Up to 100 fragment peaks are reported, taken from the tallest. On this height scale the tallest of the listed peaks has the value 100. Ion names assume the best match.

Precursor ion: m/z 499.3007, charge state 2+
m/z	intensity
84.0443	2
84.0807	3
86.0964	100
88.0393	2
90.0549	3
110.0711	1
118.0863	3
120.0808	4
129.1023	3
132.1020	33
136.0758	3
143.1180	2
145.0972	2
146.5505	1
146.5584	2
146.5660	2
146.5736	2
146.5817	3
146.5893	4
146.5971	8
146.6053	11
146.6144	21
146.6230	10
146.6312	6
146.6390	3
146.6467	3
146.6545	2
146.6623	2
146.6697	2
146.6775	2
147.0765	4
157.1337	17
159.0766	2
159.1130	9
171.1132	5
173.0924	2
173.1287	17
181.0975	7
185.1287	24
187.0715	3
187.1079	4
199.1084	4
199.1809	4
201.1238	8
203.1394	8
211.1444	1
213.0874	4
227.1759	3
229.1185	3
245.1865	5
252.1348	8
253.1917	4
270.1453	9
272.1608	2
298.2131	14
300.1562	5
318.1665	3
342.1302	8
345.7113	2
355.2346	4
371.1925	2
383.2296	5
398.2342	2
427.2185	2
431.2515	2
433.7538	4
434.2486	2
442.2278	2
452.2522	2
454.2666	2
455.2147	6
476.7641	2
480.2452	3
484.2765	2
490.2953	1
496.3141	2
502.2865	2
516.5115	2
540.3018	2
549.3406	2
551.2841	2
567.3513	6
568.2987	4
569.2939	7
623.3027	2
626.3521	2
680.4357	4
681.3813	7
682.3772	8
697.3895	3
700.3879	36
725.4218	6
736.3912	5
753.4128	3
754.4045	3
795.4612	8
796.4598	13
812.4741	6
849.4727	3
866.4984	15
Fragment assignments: immonium L/I (86.10) | y7 (700.39) | y1 (132.10) | b2 (185.13) | a2 (157.13) | b9 (866.50) | b3 (298.21) | int. PTA (270.15) | int. PTA-18 (252.13) | y2 (203.14) | y7-18 (682.38) | b8 (795.46) | int. LD-28 (201.12) | int. PT-18 (181.10) | int. PTALDA (569.29) | b6 (567.35) | int. PT-28 (171.11) | y3-18 (300.16) | int. IPTA (383.23) | int. PT (199.11) | b7 (680.44) | int. LI-28 (199.18) | int. LD (229.12) | int. DA (187.07) | int. LI (227.18) | y3 (318.17) | int. DA-28 (159.08) | y4 (431.25) | b5 (496.31) | int. TA (173.09) | y5 (502.29) | int. ALDA (371.19) | immonium D (88.04) | y5-18 (484.28) | b6-18 (549.34) | int. TA-28 (145.10) | precursor-18^2 (490.30) | int. IP (211.14)
Likeliest peptide: ALIPTALDAL
Match probability: 50%
Could also be: ALLPTALDAL (50%)

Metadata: Source organism: Homo sapiens. The sample: run type: fraction series; strain: SK-N-MC expressing HLA-A*02:01; material: cells; health: Ewing sarcoma; treatment: interferon gamma; dose: 100 IU/mL; time: 24 h; extract: HLA class I peptides (bb7.2 immunoprecipitation); fraction: 4. Sample preparation did not include digestion with a protease. Fragment spectra were generated by HCD and measured on Orbitrap Fusion.